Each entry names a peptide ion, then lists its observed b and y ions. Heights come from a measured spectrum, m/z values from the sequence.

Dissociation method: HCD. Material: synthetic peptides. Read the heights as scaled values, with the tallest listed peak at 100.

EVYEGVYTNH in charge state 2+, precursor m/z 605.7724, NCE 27
156.08	22	y(1)
229.12	37	b(2)
270.12	20	y(2)
371.17	30	y(3)
392.18	9	b(3)
491.72	12	y(8) 2+
521.22	4	b(4)
534.23	69	y(4)
578.25	3	b(5)
633.30	13	y(5)
690.32	100	y(6)
819.36	47	y(7)
982.43	73	y(8)

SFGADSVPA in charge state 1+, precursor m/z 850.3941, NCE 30
187.11	100	y(2)
235.11	57	b(2)
286.18	14	y(3)
292.13	65	b(3)
363.17	46	b(4)
478.19	72	b(5)
565.23	41	b(6)
664.29	26	b(7)

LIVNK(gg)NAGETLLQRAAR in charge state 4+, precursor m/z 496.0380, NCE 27
175.12	2	y(1)
227.18	31	b(2)
301.18	1	y(5) 2+
326.24	3	b(3)
357.72	4	y(6) 2+
414.26	4	y(7) 2+
434.26	2	b(7) 2+
440.29	1	b(4)
464.79	24	y(8) 2+
514.62	16	y(13) 3+
529.31	13	y(9) 2+
552.64	41	y(14) 3+
557.82	100	y(10) 2+
585.66	97	y(15) 3+
593.34	40	y(11) 2+
623.35	20	y(16) 3+
650.36	55	y(12) 2+
682.42	2	b(5)
771.43	30	y(13) 2+
828.45	19	y(14) 2+
877.98	2	y(15) 2+